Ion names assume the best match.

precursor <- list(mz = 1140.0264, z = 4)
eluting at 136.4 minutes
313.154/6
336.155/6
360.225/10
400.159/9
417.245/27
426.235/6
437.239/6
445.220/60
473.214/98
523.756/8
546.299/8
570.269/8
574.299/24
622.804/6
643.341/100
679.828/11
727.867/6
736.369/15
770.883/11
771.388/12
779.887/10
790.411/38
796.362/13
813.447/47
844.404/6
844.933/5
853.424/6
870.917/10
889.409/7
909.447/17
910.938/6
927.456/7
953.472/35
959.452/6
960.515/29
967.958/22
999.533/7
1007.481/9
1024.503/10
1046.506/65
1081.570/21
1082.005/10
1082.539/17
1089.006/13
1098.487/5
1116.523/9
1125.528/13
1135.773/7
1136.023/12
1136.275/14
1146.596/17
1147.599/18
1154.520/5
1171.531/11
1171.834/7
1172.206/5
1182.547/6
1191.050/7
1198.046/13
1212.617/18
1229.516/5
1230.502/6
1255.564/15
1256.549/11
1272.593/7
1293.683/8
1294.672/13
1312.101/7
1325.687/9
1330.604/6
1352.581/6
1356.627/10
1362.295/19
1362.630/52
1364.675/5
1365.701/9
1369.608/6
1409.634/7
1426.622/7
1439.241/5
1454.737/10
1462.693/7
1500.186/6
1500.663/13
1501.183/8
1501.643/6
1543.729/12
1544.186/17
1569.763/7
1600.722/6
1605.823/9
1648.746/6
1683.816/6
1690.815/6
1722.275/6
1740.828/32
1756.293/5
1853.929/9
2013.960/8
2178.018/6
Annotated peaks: 360.225 (y4), 417.245 (y5 +G), 643.341 (y7 +PE), 790.411 (y8 +F), 953.472 (y9 +Y), 1081.570 (y10 +K), 1212.617 (y11 +M), 1325.687 (y12 +L), 1454.737 (y13 +E), 727.867 (y13++), 1569.763 (y14 +D), 1683.816 (y15 +N), 1740.828 (y16 +G), 870.917 (y16++), 1853.929 (y17 +I), 927.456 (y17++), 2013.960 (y18 +C[Carbamidomethyl]), 1007.481 (y18++), 1089.006 (y19++ +Y), 1154.520 (y20++ +M), 1198.046 (y21++ +S), 1255.564 (y22++ +D), 1312.101 (y23++ +I), 1369.608 (y24++ +D), 1426.622 (y25++ +N), 1500.186 (y26++ +F), 1756.293 (y31++), 1362.295 (y36+++), 336.155 (b3 +TYA), 473.214 (b4 +H), 570.269 (b5 +P), 796.362 (b7 +PE), 909.447 (b8 +I), 1046.506 (b9 +H), 523.756 (b9++), 622.804 (b11++ +PT), 679.828 (b12++ +N), 736.369 (b13++ +L), 779.887 (b14++ +S), 853.424 (b15++ +F), 967.958 (b17++ +ND), 1024.503 (b18++ +I), 1082.005 (b19++ +D), 1125.528 (b20++ +S), 1191.050 (b21++ +M), 1272.593 (b22++ +Y), 1352.581 (b23++ +C[Carbamidomethyl]), 1256.549 (b32+++), 1648.746 (y29-NH3++), 770.883 (b14-H2O++), 844.404 (b15-H2O++), 959.452 (b17-NH3++), 1116.523 (b20-H2O++), 1182.547 (b21-NH3++), 445.220 (a4), 1135.773 (precursor-NH3++++), 426.235 (PTNL internal), 437.239 (PPEI internal), 574.299 (PPEIH internal), 771.388 (b14-H2O++ isotope), 1136.023 (precursor-NH3++++ isotope), 1136.275 (precursor-NH3++++ 2nd isotope), 1362.630 (y36+++ isotope)
Putative peptide: TYAHPPEIHPTNLSFNDIDSMYC[Carbamidomethyl]IGNDELMKYFPEGVGGK, probability 0.99
PTMs: carbamidomethylation on C23
Molecular formula: C203H298N50O64S3
Calculated mass: 4556.0763 Da
Intensity explained: 74%
Measured neutral mass: 4556.076 Da
Residues the ladder does not order: T1-A3, P6-E7, P10-T11, P34-E35, V37-K40
Likely interfering peptide: AFTC[Carbamidomethyl]KDYDDLGNQFDC[Carbamidomethyl]TAFWFPDNQIVK/3 at m/z 1139.17, with 813.447 (y7), 960.515 (y8), 1146.596 (y9), 1229.516 (b10)

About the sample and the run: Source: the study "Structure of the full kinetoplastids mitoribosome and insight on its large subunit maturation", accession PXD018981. Species in the dataset: Leishmania tarentolae and Trypanosoma cruzi cruzi. Cryo-EM study of mitoribosomes purified from the kinetoplastid parasites Leishmania tarentolae and Trypanosoma cruzi. Proteomics of the purified mitoribosome samples identifies their protein composition. The two species are analysed separately, without a treatment comparison. The proteins underwent trypsin digestion. Mass spectrometer Q Exactive, fragmentation HCD.